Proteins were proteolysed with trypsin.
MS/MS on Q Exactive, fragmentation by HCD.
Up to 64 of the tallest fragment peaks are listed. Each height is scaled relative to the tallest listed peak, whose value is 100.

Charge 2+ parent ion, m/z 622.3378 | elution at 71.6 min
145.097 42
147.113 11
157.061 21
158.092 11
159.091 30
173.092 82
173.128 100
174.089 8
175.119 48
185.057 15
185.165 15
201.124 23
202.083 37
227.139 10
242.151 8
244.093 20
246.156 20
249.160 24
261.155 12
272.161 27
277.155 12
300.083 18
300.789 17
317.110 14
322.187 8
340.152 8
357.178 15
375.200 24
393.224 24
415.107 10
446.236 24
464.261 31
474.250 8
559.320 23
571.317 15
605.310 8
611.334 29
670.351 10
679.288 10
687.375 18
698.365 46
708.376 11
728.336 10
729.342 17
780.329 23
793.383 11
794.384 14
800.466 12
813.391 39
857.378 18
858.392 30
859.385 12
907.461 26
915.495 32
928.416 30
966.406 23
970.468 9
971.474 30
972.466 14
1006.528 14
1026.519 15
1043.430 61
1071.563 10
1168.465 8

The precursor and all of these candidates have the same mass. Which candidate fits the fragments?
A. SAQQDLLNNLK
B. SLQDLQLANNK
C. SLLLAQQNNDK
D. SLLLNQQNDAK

The answer is B, SLQDLQLANNK.

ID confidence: confident
Assignments:
- 147.113: y1
- 261.155: y2
- 375.200: y3
- 446.236: y4
- 559.320: y5
- 687.375: y6
- 800.466: y7
- 915.495: y8
- 201.124: b2
- 670.351: y6-NH3
- 1026.519: y9-NH3
- 173.128: a2
- 357.178: int LQD
Likely co-fragmented peptide: SNDDDSFAFAR [z=2] - y1 175.119, b2 202.083, y2 246.156, b3 317.110, y3 393.224, y4 464.261, y5 611.334, y6 698.365, y7 813.391, y8 928.416